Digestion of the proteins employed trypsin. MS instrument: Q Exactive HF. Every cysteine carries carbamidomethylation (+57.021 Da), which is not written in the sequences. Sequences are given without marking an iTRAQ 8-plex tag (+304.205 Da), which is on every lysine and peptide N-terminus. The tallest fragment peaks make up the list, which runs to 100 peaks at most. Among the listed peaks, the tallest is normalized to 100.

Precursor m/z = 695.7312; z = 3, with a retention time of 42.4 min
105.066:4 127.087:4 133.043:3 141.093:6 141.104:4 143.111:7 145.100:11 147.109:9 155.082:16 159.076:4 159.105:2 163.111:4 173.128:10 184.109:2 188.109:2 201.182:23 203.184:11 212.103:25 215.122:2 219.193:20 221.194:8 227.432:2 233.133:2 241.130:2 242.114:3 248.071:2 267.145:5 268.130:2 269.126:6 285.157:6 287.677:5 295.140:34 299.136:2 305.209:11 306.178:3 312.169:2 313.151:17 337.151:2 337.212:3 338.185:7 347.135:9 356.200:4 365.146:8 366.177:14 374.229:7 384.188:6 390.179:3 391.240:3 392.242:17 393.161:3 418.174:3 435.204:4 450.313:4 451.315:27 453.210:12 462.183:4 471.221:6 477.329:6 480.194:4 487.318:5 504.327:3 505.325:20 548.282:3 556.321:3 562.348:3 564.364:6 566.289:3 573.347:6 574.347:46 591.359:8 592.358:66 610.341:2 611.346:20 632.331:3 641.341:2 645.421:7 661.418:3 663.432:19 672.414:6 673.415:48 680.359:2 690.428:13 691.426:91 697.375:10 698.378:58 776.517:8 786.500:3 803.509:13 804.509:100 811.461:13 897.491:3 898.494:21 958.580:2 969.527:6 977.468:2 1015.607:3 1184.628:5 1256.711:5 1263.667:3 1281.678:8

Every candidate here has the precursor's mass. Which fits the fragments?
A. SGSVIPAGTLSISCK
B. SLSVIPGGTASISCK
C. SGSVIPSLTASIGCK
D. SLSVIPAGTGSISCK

B
Matched b and y ions stand at 7 for A, 17 for B, 4 for C and 14 for D.

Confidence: 99%
Peak identities: 804.509 b5, 691.426 b4, 592.358 b3, 698.378 y3, 673.415 b4-H2O, 574.347 b3-H2O, 451.315 y1, 212.103 internal PGG, 898.494 y5, 611.346 y2, 505.325 b2, 663.432 a4, 392.242 b1, 313.151 internal PGGT, 155.082 internal PG, 811.461 y4, 305.209 cleaved tag, 776.517 a5, 1281.678 y10, 477.329 a2, 471.221 internal PGGTAS, 969.527 y6, 564.364 a3, 384.188 internal PGGTA, 1256.711 b11-H2O, 487.318 b2-H2O, 1184.628 y9, 159.076 internal GT, 127.087 internal PG-CO, 306.178 y2²⁺, 1015.607 b8, 133.043 imm. C(cam), 632.331 y10-H2O²⁺, 1263.667 y10-H2O, 786.500 b5-H2O, 641.341 y10²⁺, 958.580 b7, 248.071 internal SC, 680.359 y3-H2O